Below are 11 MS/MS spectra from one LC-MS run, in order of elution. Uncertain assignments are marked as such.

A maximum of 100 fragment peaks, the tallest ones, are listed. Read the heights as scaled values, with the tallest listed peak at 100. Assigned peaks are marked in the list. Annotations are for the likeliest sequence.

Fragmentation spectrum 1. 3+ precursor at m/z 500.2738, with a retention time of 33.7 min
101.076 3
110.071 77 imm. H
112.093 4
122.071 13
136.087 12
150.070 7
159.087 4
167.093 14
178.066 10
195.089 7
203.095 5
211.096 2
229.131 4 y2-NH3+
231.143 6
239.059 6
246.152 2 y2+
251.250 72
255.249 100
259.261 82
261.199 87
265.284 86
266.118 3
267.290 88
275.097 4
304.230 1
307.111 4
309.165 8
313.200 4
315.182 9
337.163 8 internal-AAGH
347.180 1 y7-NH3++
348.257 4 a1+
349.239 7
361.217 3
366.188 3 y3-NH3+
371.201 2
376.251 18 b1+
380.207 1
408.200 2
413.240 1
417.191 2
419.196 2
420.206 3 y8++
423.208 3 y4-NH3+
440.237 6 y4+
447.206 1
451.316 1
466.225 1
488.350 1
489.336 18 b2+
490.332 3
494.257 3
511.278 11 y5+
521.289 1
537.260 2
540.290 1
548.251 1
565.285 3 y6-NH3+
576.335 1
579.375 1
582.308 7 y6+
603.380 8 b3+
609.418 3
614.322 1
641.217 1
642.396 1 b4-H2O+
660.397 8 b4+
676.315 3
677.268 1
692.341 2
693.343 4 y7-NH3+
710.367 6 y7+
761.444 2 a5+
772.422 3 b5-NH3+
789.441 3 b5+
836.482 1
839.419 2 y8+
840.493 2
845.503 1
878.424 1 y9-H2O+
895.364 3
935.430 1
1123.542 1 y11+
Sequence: (+304.21)-ALNGEQAAGHAR (prob. 99%)

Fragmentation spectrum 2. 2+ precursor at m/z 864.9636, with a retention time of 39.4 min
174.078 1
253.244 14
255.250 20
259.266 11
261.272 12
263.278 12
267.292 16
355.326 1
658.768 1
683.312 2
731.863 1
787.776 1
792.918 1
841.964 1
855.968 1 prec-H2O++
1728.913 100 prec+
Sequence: (+304.21)-TQAEQC(+57.02)QQK(+304.21) (prob. 60%); other (prob. 40%)

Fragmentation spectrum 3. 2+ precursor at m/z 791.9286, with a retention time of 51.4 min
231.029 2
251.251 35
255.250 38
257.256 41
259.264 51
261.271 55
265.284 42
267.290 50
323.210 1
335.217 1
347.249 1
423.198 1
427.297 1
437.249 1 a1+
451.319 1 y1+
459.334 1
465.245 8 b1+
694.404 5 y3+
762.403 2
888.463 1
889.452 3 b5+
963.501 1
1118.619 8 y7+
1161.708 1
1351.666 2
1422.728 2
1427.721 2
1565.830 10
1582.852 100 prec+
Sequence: (+304.21)-C(+57.02)PNNVNEK(+304.21) (prob. 90%)

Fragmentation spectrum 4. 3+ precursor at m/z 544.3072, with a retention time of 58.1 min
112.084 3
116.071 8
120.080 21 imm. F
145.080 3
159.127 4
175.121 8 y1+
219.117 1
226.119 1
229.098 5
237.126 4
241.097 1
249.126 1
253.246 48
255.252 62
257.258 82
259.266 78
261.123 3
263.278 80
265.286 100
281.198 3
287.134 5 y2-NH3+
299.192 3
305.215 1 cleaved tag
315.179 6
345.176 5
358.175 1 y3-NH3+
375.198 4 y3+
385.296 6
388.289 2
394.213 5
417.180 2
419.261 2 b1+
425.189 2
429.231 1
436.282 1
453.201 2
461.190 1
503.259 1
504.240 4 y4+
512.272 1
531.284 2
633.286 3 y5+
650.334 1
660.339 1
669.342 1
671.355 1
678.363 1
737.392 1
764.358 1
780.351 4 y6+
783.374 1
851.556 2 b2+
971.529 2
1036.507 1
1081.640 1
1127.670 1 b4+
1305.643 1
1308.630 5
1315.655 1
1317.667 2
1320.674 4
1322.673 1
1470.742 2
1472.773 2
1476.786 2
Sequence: (+304.21)-NK(+304.21)FEEAER (prob. 90%)

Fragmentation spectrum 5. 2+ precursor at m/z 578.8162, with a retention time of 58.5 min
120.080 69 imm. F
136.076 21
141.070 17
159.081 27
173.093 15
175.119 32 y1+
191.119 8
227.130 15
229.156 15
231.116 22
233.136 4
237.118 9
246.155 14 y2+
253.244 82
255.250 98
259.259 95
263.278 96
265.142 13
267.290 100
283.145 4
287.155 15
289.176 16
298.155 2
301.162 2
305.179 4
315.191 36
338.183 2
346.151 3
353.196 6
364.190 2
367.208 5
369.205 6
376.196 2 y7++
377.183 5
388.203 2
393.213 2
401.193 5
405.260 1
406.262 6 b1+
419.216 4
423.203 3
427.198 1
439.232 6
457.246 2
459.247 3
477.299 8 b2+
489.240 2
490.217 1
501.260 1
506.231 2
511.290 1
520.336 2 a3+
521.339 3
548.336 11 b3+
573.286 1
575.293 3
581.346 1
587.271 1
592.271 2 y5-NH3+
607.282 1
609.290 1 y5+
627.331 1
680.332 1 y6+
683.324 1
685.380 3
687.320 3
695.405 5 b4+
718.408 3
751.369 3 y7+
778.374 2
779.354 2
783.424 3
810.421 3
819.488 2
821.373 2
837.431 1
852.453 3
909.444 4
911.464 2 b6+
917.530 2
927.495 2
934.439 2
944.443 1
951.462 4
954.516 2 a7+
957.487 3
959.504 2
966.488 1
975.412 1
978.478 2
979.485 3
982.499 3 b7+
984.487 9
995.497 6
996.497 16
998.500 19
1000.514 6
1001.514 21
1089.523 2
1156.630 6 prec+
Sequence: (+304.21)-TAAFTDAR (prob. 90%)

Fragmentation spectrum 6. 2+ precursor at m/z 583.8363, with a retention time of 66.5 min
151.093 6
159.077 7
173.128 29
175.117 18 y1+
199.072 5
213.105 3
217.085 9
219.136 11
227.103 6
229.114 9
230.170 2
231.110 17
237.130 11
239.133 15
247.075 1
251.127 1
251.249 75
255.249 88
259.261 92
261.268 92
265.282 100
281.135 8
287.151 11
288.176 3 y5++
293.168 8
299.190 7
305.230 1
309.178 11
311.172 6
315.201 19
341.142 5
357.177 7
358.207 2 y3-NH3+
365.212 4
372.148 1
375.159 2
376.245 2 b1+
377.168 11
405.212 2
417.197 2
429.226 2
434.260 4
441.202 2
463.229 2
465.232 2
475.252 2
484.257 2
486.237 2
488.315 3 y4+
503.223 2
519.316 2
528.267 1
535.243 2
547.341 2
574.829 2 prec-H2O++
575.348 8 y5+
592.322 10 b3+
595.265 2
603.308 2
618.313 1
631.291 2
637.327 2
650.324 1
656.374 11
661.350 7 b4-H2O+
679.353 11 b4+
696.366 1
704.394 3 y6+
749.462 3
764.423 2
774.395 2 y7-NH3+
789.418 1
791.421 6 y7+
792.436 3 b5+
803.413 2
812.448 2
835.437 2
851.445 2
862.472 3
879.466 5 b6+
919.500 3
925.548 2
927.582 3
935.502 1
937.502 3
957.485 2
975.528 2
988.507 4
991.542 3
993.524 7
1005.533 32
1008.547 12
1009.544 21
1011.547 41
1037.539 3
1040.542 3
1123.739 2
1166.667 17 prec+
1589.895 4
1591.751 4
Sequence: (+304.21)-ASESISLR (prob. 90%)

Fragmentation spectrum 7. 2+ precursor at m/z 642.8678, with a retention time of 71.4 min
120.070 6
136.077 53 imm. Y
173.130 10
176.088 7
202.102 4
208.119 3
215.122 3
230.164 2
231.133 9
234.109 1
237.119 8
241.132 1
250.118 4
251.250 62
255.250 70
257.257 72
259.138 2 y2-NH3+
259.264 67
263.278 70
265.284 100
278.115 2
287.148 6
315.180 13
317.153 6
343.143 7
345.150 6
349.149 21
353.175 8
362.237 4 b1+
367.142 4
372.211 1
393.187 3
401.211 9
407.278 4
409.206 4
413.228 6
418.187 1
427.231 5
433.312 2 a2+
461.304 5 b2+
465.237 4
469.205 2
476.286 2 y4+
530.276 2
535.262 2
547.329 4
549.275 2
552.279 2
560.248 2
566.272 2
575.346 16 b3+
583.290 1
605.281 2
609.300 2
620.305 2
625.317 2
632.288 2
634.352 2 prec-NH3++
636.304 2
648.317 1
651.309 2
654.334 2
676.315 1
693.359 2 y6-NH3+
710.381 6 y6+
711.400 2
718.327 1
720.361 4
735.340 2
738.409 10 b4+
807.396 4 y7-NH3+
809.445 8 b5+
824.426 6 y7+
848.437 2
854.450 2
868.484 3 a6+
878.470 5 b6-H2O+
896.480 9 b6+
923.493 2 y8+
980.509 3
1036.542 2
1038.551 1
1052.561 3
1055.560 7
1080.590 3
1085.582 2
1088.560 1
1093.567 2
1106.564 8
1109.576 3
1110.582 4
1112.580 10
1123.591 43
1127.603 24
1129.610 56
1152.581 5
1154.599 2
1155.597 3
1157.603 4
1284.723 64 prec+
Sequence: (+304.21)-GVNYASITR (prob. 90%)

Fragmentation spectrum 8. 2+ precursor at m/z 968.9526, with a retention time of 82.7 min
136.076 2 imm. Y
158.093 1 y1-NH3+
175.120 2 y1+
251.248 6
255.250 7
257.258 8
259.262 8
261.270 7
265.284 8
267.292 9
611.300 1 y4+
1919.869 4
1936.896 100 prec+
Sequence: (+304.21)-NNQLYC(+57.02)NDC(+57.02)YLR (prob. 60%); other (prob. 40%)

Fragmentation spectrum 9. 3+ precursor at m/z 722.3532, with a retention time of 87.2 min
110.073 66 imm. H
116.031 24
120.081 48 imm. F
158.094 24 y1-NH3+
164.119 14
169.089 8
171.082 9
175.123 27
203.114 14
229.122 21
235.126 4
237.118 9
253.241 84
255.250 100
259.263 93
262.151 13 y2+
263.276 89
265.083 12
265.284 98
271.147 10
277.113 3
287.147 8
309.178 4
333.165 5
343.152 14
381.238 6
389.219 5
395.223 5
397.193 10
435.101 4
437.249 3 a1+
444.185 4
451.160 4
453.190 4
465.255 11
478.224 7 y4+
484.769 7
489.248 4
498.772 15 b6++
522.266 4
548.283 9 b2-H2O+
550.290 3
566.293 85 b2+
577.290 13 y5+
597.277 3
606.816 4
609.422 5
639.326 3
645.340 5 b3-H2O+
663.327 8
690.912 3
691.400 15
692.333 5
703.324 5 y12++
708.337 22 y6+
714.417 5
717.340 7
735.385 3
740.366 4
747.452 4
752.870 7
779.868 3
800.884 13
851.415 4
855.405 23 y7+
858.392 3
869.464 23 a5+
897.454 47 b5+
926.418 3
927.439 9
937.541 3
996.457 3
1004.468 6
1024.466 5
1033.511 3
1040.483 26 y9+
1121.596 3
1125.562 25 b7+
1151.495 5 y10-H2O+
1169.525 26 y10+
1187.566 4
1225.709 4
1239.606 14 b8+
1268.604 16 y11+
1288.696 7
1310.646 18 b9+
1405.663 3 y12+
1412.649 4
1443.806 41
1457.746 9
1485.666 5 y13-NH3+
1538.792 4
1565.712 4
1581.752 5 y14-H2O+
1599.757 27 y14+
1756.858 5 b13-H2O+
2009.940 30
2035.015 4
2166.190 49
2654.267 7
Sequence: (+304.21)-C(+57.02)TPPHVENAFMVSESR (prob. 99%)

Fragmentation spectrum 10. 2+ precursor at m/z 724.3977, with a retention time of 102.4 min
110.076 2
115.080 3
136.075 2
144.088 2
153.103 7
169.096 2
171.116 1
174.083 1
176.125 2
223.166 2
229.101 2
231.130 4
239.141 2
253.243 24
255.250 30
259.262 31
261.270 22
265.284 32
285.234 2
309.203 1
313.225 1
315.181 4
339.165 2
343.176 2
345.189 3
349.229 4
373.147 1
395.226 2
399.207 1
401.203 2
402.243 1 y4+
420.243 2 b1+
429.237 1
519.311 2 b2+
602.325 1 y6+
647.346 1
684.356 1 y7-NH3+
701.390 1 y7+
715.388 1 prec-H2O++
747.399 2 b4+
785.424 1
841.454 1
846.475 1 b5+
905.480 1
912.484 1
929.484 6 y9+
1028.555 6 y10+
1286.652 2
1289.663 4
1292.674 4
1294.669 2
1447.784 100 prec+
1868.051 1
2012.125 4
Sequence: (+304.21)-DVPMVAEGLGR (prob. 90%)

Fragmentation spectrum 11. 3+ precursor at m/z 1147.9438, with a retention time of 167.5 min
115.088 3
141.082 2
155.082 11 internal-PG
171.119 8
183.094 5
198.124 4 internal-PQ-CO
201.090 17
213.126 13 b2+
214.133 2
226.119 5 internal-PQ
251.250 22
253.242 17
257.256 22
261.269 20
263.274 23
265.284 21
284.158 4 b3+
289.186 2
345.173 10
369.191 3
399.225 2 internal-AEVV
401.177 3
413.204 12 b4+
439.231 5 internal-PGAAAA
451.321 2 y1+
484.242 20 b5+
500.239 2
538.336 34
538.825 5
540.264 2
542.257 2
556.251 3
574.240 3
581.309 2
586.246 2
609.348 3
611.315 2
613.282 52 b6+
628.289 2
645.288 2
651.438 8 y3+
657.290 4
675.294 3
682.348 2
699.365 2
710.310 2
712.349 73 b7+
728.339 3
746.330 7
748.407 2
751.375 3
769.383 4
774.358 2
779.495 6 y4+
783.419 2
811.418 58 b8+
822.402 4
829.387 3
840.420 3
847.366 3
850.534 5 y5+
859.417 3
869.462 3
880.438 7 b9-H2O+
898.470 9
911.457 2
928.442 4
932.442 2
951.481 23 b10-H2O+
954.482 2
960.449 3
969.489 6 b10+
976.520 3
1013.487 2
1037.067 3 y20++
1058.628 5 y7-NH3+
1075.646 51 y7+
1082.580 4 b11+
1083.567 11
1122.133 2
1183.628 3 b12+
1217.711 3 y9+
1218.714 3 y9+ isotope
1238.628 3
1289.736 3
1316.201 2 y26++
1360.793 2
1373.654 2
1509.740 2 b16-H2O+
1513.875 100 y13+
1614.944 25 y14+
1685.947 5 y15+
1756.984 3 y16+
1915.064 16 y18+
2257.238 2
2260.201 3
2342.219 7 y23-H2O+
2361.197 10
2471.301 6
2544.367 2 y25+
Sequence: (+42.01)-AVAEAEVVSALTADSAGTAATPGAAAAPQAQLSK(+304.21) (prob. 99%)

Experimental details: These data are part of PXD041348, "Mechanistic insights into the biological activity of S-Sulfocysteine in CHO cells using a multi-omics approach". Sample origin: Cricetulus griseus. Experimental condition: run type: fraction series; strain: CHO-K1 GS; material: cells; extract: tryptic peptides, high pH reversed-phase fraction; fraction: fraction 2. Digestion of the proteins employed trypsin. Instrument used: timsTOF Pro.